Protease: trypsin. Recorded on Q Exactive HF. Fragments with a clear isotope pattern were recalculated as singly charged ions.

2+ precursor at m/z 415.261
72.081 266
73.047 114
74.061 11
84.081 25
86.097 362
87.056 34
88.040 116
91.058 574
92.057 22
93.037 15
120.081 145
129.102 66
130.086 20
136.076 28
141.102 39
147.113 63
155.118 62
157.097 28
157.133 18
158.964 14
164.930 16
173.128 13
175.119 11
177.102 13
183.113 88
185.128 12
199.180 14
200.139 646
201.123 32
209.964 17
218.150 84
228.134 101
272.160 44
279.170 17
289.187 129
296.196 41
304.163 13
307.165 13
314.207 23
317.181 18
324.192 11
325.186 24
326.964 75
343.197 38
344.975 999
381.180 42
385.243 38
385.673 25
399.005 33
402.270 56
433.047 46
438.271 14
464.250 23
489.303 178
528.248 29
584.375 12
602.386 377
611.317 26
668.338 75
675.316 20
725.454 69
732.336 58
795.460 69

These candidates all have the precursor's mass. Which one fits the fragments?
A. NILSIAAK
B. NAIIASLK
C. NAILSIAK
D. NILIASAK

Answer: A
Count the b and y ions that match: 7 for A, 1 for B, 2 for C and 5 for D.

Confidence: 99%
Annotation:
* 200.139 = a2
* 602.386 = y6
* 86.097 = immonium L/I
* 489.303 = y5
* 289.187 = y3
* 228.134 = b2
* 218.150 = y2
* 129.102 = y1-H2O
* 147.113 = y1
* 402.270 = y4
* 272.160 = y3-NH3
* 296.196 = internal ILS-H2O
* 343.197 = internal SIAA
* 385.243 = y4-NH3
* 87.056 = a1
* 201.123 = y2-NH3
* 84.081 = immonium K-NH3
* 314.207 = internal ILS
* 130.086 = y1-NH3
* 584.375 = y6-H2O
* 324.192 = b3-NH3